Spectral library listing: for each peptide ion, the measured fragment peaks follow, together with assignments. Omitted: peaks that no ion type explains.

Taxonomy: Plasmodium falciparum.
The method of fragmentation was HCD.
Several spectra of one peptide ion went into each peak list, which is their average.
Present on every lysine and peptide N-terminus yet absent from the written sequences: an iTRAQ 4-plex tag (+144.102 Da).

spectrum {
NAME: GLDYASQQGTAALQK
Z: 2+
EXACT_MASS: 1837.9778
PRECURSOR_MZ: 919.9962
136.076 | 6 = immonium Y
145.109 | 23 = cleaved tag
287.222 | 7 = a2
291.216 | 100 = y1
315.217 | 14 = b2
402.249 | 7 = a3
419.276 | 11 = y2
430.243 | 44 = b3
515.333 | 7 = y3-NH3
532.360 | 7 = y3
593.308 | 15 = b4
603.398 | 8 = y4
664.344 | 14 = b5
832.504 | 12 = y7
}
How sure: almost certain, 99%

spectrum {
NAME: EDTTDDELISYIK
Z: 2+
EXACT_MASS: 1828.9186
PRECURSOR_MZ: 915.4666
136.076 | 42 = immonium Y
145.108 | 22 = cleaved tag
274.151 | 7 = b1
291.215 | 100 = y1
389.179 | 27 = b2
404.298 | 48 = y2
472.216 | 10 = b3-H2O
567.363 | 19 = y3
654.393 | 34 = y4
706.300 | 23 = b5
767.480 | 12 = y5
821.326 | 20 = b6
906.460 | 10 = precursor-H2O++
950.370 | 22 = b7
1063.450 | 8 = b8
}
How sure: almost certain, 99%

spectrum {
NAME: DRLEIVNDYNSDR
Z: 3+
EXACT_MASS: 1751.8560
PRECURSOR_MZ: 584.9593
180.088 | 36 = y3-H2O++
208.622 | 33 = b2++
329.686 | 79 = b4++
491.219 | 71 = y4
492.782 | 42 = b7++
550.295 | 100 = b8++
579.284 | 70 = precursor-NH3+++
654.284 | 91 = y5
658.363 | 89 = b4
771.447 | 48 = b5
883.354 | 58 = y7
}
How sure: almost certain, 99%